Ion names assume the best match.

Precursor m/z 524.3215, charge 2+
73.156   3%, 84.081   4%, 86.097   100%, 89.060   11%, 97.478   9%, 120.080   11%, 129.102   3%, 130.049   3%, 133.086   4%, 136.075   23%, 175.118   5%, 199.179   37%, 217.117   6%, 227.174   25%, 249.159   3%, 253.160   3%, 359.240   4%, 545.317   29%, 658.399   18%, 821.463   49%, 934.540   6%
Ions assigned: y1 +R 175.118; y3 +AI 359.240; y4 +W 545.317; y5 +L 658.399; y6 +Y 821.463; y7 +L 934.540; b2 +IL 227.174; a2 199.179; imm(L/I) 86.097; imm(Y) 136.075
Top hit: ILYLWAIR 99%
PTMs: none; Molecular formula: C53H82N12O10; Monoisotopic mass: 1046.6277 Da; Mass error: +0.7 ppm; Explained intensity: 83%; Cleavages seen: 6 of 7; Source protein: GTPase-activating protein GYP1 (GYP1, Q08484); Organism: Saccharomyces cerevisiae; Neutral mass: 1046.628 Da; Residues the ladder does not order: A6-I7

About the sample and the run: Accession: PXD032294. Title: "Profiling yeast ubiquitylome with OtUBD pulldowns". Sample species: Saccharomyces cerevisiae. Protease: trypsin. Instrument of acquisition: Q Exactive.